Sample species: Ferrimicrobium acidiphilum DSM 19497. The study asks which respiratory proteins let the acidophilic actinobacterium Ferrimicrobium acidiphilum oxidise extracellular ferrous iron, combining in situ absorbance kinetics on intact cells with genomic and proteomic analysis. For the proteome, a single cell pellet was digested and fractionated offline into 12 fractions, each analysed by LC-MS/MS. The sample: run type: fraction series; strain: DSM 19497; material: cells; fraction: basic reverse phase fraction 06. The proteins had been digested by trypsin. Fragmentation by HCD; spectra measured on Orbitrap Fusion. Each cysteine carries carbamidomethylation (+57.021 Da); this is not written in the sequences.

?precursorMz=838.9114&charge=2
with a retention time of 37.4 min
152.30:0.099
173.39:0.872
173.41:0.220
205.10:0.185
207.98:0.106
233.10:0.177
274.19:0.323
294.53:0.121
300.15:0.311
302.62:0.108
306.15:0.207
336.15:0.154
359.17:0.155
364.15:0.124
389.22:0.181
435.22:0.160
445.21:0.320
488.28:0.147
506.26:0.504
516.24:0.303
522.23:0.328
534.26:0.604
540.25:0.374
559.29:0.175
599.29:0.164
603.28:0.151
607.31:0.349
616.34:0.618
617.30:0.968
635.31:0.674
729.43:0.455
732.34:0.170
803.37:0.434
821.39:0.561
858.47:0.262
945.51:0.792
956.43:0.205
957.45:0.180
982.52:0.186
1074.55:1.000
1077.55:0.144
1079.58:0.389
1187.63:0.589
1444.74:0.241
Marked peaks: 274.19 y2 +VR, 389.22 y3 +D, 488.28 y4 +V, 616.34 y6 +GA, 729.43 y7 +L, 858.47 y8 +Q(deam), 945.51 y9 +S, 1074.55 y10 +E, 1187.63 y11 +L, 1444.74 y13 +EQ, 233.10 b2 +TM, 603.28 b5 +EQL, 732.34 b6 +E, 205.10 a2, 300.15 int Q(deam)LG
Putative peptide: TMEQLESQ(deam)LGAVDVR
Reliability: 99%
PTMs: deamidation on Q8
Chemical formula: C69H117N19O27S
Monoisotopic mass: 1675.8087 Da
Mass error: -0.3 ppm
Explained intensity: 38%
Bond coverage: 10 of 14
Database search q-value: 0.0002
Protein match: General stress protein 69 (yhdN2, A0A0D8FV13)
Stretches of unproven order: T1-M2, E3-Q4, G10-A11, V14-R15